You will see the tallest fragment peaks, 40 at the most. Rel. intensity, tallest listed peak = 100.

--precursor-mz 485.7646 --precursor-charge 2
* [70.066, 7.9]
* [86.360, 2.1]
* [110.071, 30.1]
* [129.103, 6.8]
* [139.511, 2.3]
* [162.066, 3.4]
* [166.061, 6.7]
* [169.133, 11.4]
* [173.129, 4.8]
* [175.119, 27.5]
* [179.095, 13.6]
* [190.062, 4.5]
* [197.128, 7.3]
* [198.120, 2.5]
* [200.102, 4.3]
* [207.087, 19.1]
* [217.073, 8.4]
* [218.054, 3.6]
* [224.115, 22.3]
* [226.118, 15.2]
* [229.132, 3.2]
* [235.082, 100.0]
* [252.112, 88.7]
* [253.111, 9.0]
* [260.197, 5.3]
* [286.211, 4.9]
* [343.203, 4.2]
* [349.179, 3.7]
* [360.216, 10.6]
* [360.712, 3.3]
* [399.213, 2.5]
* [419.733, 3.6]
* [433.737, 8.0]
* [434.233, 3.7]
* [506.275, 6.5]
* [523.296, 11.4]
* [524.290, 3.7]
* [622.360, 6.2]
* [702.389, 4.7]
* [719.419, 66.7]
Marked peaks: y1+ (175.119) | y4+ (523.296) | y5+ (622.360) | y6+ (719.419) | y6++ (360.216) | b2+ (252.112) | y3-NH3+ (343.203) | y4-NH3+ (506.275) | y6-NH3+ (702.389) | b2-NH3+ (235.082) | a2+ (224.115) | internal-PV-CO (169.133) | internal-PV (197.128) | imm. P (70.066) | imm. H (110.071)
Matches:
* NHPVYGKR (secure, 99%)
Mods: none
Backbone bonds with an ion: 4 of 7
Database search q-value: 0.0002
Source protein: Small ribosomal subunit protein uS17 (rpsQ, P0A4B3)
Protein positions: 31-38
Protein's organism: Streptococcus pneumoniae

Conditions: The sample was prepared from Streptococcus pneumoniae TIGR4. Experimental condition: strain: TIGR4; material: purified 70S ribosome; extract: in-gel trypsin digest, three gel slices. Proteolytic enzyme: trypsin. Run on Q Exactive HF.